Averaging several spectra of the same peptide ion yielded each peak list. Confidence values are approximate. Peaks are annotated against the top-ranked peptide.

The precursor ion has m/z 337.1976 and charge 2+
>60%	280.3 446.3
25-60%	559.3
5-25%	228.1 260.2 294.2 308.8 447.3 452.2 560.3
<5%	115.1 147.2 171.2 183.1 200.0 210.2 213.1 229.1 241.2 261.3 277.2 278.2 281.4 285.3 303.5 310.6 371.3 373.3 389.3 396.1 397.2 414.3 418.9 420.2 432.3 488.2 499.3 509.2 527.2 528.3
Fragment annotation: b2 115.1 | y1 147.2 | b3 228.1 | y2 260.2 | y5^2 280.3 | b4 285.3 | y6^2 308.8 | y3 389.3 | b5-18 396.1 | b5-18+i 397.2 | b5 414.3 | y4 446.3 | y4+i 447.3 | b6-18 509.2 | b6 527.2 | b6+i 528.3 | y5 559.3 | y5+i 560.3
Assignment: GGLGELK - 99%
Mods: none; Backbone bonds with an ion: 6 of 6; From protein: Protein translocase subunit SecY (secY, P0AGA2)

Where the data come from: organism=Escherichia coli. Fragmentation: CID. Fragments were measured at unit resolution, so match them within 0.5 m/z.